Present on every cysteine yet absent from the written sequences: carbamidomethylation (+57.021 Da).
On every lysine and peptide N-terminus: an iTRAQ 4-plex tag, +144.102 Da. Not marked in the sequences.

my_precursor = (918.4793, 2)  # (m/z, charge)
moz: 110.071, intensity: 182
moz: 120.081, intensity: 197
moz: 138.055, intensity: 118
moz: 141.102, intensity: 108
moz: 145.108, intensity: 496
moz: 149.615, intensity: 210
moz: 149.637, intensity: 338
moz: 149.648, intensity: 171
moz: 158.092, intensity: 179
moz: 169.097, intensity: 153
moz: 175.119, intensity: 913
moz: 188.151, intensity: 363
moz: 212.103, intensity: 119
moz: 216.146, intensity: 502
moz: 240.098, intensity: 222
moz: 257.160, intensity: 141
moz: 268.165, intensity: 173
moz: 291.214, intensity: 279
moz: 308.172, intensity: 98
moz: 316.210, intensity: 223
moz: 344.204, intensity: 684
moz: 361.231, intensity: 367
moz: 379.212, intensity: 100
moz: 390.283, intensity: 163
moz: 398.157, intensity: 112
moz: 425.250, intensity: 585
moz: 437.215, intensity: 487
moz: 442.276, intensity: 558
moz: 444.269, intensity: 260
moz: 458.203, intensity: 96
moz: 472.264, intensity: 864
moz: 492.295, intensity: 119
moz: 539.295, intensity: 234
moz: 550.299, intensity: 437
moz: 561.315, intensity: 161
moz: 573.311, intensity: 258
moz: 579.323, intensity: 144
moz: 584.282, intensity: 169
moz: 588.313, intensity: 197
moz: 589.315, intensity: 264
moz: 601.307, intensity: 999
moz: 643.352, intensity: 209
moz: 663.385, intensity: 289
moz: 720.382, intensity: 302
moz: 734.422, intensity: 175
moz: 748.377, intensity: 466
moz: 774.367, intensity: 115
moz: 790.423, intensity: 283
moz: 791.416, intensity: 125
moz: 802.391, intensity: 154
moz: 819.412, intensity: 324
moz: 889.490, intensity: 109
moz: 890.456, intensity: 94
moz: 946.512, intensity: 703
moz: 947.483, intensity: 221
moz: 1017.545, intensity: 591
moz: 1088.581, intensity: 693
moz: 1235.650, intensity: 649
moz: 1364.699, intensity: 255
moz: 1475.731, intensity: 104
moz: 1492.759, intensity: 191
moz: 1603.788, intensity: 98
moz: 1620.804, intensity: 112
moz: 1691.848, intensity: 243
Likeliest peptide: AQQEFAAGVFSNPAVR [0.99]
Modifications: only the fixed ones
Elemental formula: C79[13C]3H126N23[15N]O24
Calculated mass: 1834.9448 Da
Mass error: -0.4 ppm
Cleavages seen: 12 of 15
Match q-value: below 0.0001
Neutral mass: 1834.944 Da
Order taken from the database: S11-N12, P13-V15
Labelled peaks: 175.12 y(1); 442.28 y(4); 643.35 y(6); 790.42 y(7); 889.49 y(8); 946.51 y(9); 1017.55 y(10); 1088.58 y(11); 1235.65 y(12); 1364.70 y(13); 1492.76 y(14); 1620.80 y(15); 216.15 b(1); 344.20 b(2); 472.26 b(3); 601.31 b(4); 748.38 b(5); 819.41 b(6); 890.46 b(7); 947.48 b(8); 158.09 y(1)-NH3; 257.16 y(2)-NH3; 425.25 y(4)-NH3; 539.30 y(5)-NH3; 1475.73 y(14)-NH3; 1603.79 y(15)-NH3; 584.28 b(4)-NH3; 802.39 b(6)-NH3; 188.15 a(1); 316.21 a(2); 444.27 a(3); 573.31 a(4); 720.38 a(5); 791.42 a(6); 141.10 PA-CO internal; 169.10 PA internal; 212.10 NP internal; 268.17 PAV internal; 120.08 Imm-F; 145.11 cleaved tag

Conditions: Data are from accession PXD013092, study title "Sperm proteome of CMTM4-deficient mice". The sample analysed here came from Mus musculus. The sample: material: sperm; itraq mix: Cmtm4 knockout and wild type. Peptides were produced with trypsin as the protease. What were the spectra measured on? Q Exactive.